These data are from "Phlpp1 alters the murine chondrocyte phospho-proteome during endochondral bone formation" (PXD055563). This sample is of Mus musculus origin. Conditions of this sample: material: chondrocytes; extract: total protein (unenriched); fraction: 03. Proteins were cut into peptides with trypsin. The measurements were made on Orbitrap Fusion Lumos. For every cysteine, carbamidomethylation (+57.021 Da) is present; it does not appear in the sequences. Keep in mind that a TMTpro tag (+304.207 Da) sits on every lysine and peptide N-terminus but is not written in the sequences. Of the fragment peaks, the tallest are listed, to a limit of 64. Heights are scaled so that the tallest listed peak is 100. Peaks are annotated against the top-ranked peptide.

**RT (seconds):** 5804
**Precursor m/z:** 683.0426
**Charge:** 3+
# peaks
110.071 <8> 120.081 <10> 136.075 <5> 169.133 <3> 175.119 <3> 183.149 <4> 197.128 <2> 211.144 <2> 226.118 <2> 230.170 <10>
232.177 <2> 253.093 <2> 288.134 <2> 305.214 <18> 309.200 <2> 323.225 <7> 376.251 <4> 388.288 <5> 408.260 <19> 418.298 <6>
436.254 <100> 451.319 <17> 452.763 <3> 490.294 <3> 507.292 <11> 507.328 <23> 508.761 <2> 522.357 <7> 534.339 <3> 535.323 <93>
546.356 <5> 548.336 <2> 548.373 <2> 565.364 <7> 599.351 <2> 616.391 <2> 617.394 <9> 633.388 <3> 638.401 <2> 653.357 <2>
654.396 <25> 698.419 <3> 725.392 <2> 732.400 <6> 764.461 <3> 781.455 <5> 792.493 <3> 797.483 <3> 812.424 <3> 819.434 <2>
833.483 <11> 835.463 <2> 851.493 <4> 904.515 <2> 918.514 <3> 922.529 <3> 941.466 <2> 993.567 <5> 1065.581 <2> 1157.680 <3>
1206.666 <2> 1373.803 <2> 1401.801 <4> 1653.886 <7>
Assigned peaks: 451.319 y1+, 565.364 y2+, 725.392 y3+, 812.424 y4+, 941.466 y5+, 418.298 b1+, 546.356 b2+, 617.394 b3+, 764.461 b4+, 851.493 b5+, 922.529 b6+, 993.567 b7+, 548.336 y2-NH3+, 833.483 b5-H2O+, 904.515 b6-H2O+, 120.081 imm F, 305.214 cleaved tag
First choice: LQAFSAAIESCNK [0.99]
Chemical formula: C77[13C]14H149N19[15N]4O27S
Theoretical neutral mass: 2046.1065 Da
Intensity explained: 21%
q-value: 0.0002
Species: Mus musculus
Order taken from the database: none